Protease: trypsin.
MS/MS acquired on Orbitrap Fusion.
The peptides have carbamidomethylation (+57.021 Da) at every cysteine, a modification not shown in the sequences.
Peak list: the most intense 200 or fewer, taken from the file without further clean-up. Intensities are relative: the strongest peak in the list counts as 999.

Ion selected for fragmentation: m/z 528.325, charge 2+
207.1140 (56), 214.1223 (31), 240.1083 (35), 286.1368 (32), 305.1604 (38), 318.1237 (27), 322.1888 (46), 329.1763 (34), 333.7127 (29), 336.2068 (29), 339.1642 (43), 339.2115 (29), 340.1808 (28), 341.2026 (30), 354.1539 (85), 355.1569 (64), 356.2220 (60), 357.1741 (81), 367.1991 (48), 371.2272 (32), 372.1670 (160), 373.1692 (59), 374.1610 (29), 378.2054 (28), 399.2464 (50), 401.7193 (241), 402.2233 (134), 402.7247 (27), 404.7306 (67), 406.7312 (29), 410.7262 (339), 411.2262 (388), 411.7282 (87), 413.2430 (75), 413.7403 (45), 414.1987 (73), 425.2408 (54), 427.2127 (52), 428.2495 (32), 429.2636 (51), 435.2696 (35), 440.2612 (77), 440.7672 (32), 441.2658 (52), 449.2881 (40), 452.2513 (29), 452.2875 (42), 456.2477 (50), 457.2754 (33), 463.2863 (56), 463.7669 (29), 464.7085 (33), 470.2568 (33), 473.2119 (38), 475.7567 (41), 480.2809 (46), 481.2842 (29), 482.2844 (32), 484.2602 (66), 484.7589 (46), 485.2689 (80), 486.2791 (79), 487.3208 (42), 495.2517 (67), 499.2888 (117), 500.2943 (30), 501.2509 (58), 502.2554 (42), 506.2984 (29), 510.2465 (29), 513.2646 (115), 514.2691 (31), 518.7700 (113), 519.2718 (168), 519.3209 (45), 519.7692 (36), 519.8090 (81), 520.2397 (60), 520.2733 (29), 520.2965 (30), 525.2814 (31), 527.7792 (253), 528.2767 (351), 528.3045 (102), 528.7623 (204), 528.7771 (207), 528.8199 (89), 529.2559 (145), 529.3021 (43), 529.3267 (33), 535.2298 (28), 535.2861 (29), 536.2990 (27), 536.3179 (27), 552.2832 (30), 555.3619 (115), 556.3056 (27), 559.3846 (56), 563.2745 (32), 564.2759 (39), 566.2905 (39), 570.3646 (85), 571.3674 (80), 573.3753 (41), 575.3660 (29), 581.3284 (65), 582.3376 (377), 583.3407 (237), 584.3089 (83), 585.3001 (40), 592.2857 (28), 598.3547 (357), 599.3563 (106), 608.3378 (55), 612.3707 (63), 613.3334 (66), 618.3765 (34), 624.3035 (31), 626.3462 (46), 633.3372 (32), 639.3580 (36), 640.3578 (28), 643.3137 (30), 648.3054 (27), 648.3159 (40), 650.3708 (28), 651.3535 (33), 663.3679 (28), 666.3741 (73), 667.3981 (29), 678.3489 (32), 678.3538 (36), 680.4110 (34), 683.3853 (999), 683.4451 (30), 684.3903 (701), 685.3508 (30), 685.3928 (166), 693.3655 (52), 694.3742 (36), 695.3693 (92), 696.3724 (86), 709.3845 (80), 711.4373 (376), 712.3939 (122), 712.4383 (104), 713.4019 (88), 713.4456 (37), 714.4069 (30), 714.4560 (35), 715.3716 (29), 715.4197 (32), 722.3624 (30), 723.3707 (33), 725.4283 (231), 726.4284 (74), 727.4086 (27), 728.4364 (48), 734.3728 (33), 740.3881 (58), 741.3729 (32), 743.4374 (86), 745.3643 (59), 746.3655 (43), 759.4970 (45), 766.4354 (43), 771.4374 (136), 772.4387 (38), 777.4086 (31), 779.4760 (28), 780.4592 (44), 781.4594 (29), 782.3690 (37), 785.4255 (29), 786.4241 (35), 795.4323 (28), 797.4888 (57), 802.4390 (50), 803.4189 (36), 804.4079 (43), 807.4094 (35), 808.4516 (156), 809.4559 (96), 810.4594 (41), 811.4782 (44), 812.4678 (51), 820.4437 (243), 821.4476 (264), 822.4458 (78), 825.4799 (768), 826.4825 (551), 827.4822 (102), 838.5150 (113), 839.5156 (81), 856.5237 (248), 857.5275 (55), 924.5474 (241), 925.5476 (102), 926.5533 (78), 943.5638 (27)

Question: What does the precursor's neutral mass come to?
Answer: 1054.635 Da [(m/z − 1.00728) × 2].

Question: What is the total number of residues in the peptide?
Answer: Number of residues: 9.

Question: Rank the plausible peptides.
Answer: IKEQVLNVL (90%)

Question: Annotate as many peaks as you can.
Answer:
371.2272: b3
499.2888: b4
598.3547: b5
711.4373: b6
356.2220: b6²⁺
825.4799: b7
413.2430: b7²⁺
924.5474: b8
581.3284: b5-NH3
808.4516: b7-NH3
404.7306: b7-NH3²⁺
683.4451: a6
797.4888: a7
519.3209: precursor-H2O²⁺
519.8090: precursor-NH3²⁺
339.1642: internal EQV-H2O
357.1741: internal EQV
470.2568: internal EQVL
485.2689: internal KEQV
500.2943: b4 iso1
599.3563: b5 iso1
712.4383: b6 iso1
713.4456: b6 iso2
809.4559: b7-NH3 iso1
810.4594: b7-NH3 iso2
826.4825: b7 iso1
827.4822: b7 iso2
925.5476: b8 iso1
926.5533: b8 iso2

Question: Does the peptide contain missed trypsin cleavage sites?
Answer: The chain stayed uncut after K2, which makes 1.

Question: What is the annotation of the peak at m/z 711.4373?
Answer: m/z 711.4373, ion b6, the first 6 residues (IKEQVL), charge 1+.